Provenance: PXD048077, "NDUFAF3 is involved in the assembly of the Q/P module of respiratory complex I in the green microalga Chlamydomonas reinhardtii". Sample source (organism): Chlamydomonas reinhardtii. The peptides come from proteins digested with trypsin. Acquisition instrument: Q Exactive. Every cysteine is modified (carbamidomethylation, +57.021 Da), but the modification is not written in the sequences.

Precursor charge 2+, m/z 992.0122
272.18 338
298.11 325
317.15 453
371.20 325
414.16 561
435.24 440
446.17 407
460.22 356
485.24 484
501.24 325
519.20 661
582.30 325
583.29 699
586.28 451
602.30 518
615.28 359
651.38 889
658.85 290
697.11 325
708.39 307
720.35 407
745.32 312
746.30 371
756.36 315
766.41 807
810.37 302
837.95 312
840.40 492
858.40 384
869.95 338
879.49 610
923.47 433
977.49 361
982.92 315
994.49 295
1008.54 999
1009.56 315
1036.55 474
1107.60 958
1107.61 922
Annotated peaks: 651.38 -> y5, 766.41 -> y6, 879.49 -> y7, 1008.54 -> y8, 1107.61 -> y9, 869.95 -> y15(2+), 460.22 -> b4, 745.32 -> b7-18, 746.30 -> b7-17, 858.40 -> b8-18
Leading candidate: MINTSESIVELDSILYR
How sure: 0.90
Mods: none
Chemical formula: C86H143N21O30S
Precursor error: +3.4 ppm
Backbone bonds with an ion: 7 of 16
Organism: Chlamydomonas reinhardtii